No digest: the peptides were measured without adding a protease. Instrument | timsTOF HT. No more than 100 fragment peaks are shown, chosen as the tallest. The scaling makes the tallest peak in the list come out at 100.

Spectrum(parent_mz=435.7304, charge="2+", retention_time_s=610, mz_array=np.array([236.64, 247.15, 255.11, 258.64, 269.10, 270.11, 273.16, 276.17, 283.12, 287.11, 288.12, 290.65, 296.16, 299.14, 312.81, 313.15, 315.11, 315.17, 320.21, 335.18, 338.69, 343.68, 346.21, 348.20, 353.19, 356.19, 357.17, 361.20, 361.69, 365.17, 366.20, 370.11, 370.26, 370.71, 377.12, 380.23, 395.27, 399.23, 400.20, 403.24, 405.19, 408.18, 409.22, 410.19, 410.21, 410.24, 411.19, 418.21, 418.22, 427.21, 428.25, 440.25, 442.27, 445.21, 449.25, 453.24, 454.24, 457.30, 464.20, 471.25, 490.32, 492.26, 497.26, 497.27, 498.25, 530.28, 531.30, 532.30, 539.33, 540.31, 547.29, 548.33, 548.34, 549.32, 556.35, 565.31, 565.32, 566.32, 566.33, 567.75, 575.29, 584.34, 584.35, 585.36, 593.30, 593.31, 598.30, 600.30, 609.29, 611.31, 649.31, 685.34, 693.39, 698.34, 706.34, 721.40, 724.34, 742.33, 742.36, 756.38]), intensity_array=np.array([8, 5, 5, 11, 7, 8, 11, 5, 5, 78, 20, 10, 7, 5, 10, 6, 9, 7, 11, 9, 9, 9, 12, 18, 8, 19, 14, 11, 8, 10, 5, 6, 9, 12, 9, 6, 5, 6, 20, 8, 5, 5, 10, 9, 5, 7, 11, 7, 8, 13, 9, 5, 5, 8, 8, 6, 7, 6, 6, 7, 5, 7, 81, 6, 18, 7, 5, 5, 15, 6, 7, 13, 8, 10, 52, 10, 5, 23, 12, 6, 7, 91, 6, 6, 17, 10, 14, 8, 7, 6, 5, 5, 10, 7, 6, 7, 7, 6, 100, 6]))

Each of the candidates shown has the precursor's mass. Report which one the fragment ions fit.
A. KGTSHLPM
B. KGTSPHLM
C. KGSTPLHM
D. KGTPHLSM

KGSTPLHM, labeled C.

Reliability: almost certain
Fragment matches: [(742.36, "y7"), (584.34, "b6"), (497.26, "y4"), (287.11, "y2"), (556.35, "a6"), (400.20, "y3"), (356.19, "b4-H2O"), (348.20, "internal PLH"), (357.17, "b4-NH3"), (598.30, "y5"), (427.21, "parent-NH3^2"), (566.33, "b6-H2O"), (273.16, "b3"), (361.20, "b7^2"), (290.65, "y5-H2O^2"), (449.25, "internal TPLH"), (454.24, "b5-NH3"), (471.25, "b5"), (724.34, "y7-H2O"), (721.40, "b7"), (453.24, "b5-H2O"), (399.23, "internal STPL"), (685.34, "y6")]